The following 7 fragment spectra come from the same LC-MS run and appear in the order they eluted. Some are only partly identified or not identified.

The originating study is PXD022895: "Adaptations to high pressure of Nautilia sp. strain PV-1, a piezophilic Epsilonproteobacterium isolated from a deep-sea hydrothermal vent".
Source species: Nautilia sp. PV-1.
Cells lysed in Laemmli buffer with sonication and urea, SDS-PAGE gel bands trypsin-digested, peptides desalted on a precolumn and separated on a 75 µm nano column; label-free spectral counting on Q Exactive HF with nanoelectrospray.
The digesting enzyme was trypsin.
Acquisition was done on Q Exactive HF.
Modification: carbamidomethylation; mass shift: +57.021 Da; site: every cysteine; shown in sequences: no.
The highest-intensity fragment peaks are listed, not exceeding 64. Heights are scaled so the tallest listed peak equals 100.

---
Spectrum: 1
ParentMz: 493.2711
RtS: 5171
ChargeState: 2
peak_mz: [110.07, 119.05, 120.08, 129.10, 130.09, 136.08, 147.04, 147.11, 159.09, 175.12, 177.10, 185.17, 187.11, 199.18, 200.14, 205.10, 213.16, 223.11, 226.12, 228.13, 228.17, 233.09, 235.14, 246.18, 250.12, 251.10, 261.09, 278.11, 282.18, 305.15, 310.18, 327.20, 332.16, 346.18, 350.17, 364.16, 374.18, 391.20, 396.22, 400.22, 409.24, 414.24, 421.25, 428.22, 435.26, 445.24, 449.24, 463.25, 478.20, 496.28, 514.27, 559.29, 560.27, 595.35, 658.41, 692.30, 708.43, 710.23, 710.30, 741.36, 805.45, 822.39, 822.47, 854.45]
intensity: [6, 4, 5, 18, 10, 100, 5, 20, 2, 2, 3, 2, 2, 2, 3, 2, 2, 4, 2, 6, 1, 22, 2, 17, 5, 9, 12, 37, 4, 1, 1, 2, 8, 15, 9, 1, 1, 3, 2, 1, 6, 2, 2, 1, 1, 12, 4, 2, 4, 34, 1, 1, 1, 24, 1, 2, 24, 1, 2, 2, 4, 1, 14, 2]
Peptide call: YNIVSYVK
Estimated confidence: confident
Error: -0.4 ppm
Order taken from the database: none
Identified fragments: 147.11 -> y1 +K, 246.18 -> y2 +V, 409.24 -> y3 +Y, 496.28 -> y4 +S, 595.35 -> y5 +V, 708.43 -> y6 +I, 822.47 -> y7 +N, 278.11 -> b2 +YN, 391.20 -> b3 +I, 129.10 -> y1-H2O, 130.09 -> y1-NH3, 228.17 -> y2-H2O, 805.45 -> y7-NH3, 261.09 -> b2-NH3, 374.18 -> b3-NH3, 559.29 -> b5-H2O, 560.27 -> b5-NH3, 250.12 -> a2, 185.17 -> internal IV-CO, 187.11 -> internal VS, 200.14 -> internal NI-CO, 213.16 -> internal IV, 223.11 -> internal SY-CO, 228.13 -> internal NI, 233.09 -> internal SY-H2O, 251.10 -> internal SY, 327.20 -> internal NIV, 332.16 -> internal VSY-H2O, 350.17 -> internal VSY, 414.24 -> internal NIVS, 449.24 -> internal VSYV, 463.25 -> internal IVSY, 136.08 -> Y immonium

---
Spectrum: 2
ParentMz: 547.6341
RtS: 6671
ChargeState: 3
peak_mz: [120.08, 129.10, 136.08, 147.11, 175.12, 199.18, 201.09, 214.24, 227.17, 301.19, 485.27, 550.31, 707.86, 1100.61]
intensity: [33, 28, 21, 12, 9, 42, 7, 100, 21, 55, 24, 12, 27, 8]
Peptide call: ILAEDPEKFIPSPGK
Estimated confidence: fairly confident
Error: -1.0 ppm
Order taken from the database: A3-D5, P6-I10, P11-S12, P13-G14
Identified fragments: 147.11 -> y1 +K, 301.19 -> y3 +PG, 485.27 -> y5 +PS, 550.31 -> y10^2+, 707.86 -> y13^2+ +AED, 227.17 -> b2 +IL, 129.10 -> y1-H2O, 199.18 -> a2, 201.09 -> internal AE, 120.08 -> F immonium

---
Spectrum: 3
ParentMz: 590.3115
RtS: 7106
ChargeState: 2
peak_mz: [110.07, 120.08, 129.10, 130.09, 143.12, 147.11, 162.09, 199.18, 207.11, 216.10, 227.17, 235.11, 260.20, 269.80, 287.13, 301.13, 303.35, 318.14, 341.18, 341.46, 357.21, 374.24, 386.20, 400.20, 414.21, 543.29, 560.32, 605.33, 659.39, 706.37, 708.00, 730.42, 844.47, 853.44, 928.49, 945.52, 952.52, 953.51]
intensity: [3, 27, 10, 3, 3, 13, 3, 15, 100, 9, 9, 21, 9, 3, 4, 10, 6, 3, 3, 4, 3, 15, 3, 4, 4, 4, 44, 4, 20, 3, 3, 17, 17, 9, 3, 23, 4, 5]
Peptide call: SFTNAVWNLK
Estimated confidence: confident
Error: +0.0 ppm
Order taken from the database: S1-F2
Identified fragments: 147.11 -> y1 +K, 260.20 -> y2 +L, 374.24 -> y3 +N, 560.32 -> y4 +W, 659.39 -> y5 +V, 730.42 -> y6 +A, 844.47 -> y7 +N, 945.52 -> y8 +T, 235.11 -> b2 +SF, 129.10 -> y1-H2O, 130.09 -> y1-NH3, 357.21 -> y3-NH3, 543.29 -> y4-NH3, 928.49 -> y8-NH3, 318.14 -> b3-H2O, 207.11 -> a2, 216.10 -> internal TN, 287.13 -> internal TNA, 301.13 -> internal WN, 386.20 -> internal TNAV, 400.20 -> internal VWN, 414.21 -> internal WNL, 120.08 -> F immonium

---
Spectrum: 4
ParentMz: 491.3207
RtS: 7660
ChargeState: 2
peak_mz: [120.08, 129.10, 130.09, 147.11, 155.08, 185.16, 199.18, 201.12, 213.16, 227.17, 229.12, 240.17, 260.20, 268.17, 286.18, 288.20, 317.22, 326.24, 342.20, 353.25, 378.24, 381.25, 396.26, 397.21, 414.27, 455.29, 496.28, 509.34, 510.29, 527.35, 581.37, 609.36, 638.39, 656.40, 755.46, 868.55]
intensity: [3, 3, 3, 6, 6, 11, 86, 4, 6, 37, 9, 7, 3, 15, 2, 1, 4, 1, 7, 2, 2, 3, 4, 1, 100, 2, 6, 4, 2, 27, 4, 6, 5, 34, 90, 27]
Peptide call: ILVELPGIK
Estimated confidence: confident
Error: -0.2 ppm
Order taken from the database: none
Identified fragments: 147.11 -> y1 +K, 260.20 -> y2 +I, 317.22 -> y3 +G, 414.27 -> y4 +P, 527.35 -> y5 +L, 656.40 -> y6 +E, 755.46 -> y7 +V, 378.24 -> y7^2+, 868.55 -> y8 +L, 227.17 -> b2 +IL, 326.24 -> b3 +V, 455.29 -> b4 +E, 129.10 -> y1-H2O, 130.09 -> y1-NH3, 396.26 -> y4-H2O, 638.39 -> y6-H2O, 199.18 -> a2, 155.08 -> internal PG, 185.16 -> internal LV-CO, 201.12 -> internal VE-CO, 213.16 -> internal LV, 229.12 -> internal VE, 268.17 -> internal LPG, 342.20 -> internal LVE, 381.25 -> internal LPGI, 397.21 -> internal ELPG

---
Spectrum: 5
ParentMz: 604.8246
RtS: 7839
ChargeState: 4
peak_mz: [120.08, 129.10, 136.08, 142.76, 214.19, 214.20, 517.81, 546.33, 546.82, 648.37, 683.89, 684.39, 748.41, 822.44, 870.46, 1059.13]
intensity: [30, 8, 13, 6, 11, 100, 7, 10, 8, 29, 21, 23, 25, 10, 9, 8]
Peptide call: ATIEVYPFEAGFGVSVAHPIRR
Estimated confidence: fairly confident
Error: -0.3 ppm
Order taken from the database: A1-Y6, P7-F8, G11-F12, V14-R22
Identified fragments: 517.81 -> y9^2+, 546.33 -> y10^2+ +G, 648.37 -> y12^2+ +GF, 683.89 -> y13^2+ +A, 748.41 -> y14^2+ +E, 870.46 -> y16^2+ +PF, 120.08 -> F immonium, 136.08 -> Y immonium, 684.39 -> y13^2+ M+1

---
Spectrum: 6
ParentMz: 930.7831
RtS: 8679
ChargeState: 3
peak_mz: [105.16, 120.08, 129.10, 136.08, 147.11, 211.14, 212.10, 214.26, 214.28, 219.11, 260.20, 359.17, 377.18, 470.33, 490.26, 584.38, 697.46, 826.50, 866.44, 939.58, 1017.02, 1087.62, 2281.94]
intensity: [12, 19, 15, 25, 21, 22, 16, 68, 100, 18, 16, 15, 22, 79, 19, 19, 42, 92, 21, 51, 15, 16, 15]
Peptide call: FASALYNVYM[+15.9949]DNDAEMIEINPLIK
Estimated confidence: tentative
Next best: FASALYNVYMDNDAEM[+15.9949]IEINPLIK - doubtful
These differ only in where the modification sits.
Identified fragments, taking the likeliest candidate: 147.11 -> y1 +K, 260.20 -> y2 +I, 470.33 -> y4 +PL, 584.38 -> y5 +N, 697.46 -> y6 +I, 826.50 -> y7 +E, 939.58 -> y8 +I, 219.11 -> b2 +FA, 377.18 -> b4 +SA, 490.26 -> b5 +L, 866.44 -> b8 +YNV, 129.10 -> y1-H2O, 359.17 -> b4-H2O, 211.14 -> internal PL, 212.10 -> internal NP, 120.08 -> F immonium, 136.08 -> Y immonium

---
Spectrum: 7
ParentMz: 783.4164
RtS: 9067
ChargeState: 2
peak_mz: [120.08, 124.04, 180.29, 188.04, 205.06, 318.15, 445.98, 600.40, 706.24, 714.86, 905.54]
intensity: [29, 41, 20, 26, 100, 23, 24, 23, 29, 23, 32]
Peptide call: GM[+15.9949]LEDVASFIINLK
Estimated confidence: fairly confident
Error: +0.7 ppm
Order taken from the database: G1-M2, E4-V6, A7-F9, I10-K14
Identified fragments: 600.40 -> y5, 905.54 -> y8 +ASF, 205.06 -> b2 +GM[+15.9949], 318.15 -> b3 +L, 120.08 -> F immonium